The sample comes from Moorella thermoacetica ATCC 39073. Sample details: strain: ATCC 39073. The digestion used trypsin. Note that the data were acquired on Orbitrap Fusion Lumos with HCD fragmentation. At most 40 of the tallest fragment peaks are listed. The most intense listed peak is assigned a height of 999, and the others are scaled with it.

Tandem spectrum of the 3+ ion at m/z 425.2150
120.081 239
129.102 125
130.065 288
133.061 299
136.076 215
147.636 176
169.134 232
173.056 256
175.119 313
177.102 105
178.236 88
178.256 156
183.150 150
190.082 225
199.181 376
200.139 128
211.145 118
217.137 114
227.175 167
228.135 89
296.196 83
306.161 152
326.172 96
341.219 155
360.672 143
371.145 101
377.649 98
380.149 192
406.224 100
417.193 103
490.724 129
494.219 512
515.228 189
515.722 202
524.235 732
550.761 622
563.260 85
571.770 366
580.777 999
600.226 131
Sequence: no reliable match
Measured neutral mass: 1272.623 Da